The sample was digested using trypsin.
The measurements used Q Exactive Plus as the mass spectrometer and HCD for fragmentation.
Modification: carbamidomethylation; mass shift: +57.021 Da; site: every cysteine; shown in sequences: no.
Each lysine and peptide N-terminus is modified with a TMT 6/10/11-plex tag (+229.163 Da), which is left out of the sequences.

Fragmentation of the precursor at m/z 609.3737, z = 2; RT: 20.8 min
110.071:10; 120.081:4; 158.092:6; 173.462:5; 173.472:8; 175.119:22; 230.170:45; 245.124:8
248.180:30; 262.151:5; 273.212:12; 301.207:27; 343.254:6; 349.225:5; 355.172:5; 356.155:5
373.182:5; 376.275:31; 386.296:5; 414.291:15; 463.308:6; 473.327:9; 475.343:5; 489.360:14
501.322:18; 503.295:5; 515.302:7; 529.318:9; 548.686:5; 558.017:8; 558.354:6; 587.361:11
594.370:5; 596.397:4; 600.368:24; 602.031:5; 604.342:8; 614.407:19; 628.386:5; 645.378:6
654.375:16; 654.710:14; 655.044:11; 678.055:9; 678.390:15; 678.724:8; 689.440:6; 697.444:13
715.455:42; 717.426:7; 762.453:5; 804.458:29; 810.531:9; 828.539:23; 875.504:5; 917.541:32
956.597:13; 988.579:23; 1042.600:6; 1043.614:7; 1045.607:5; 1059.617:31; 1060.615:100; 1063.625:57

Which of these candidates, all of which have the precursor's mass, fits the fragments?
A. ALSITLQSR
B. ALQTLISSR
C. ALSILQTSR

A
Matched b and y ions per candidate: 14 for A, 8 for B and 12 for C.

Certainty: firm, 99%
Fragment ions:
ion	m/z
y_1-17	158.092
y_1	175.119
whole tag	230.170
y_2-17	245.124
y_2	262.151
a_1	273.212
b_1	301.207
y_3-17	373.182
a_2	386.296
b_2	414.291
a_3	473.327
b_3	501.322
y_4	503.295
b_4-18	596.397
prec-18^2	600.368
y_5	604.342
b_4	614.407
b_5-18	697.444
b_5	715.455
y_6	717.426
y_7	804.458
b_6-18	810.531
b_6	828.539
y_8	917.541
b_7	956.597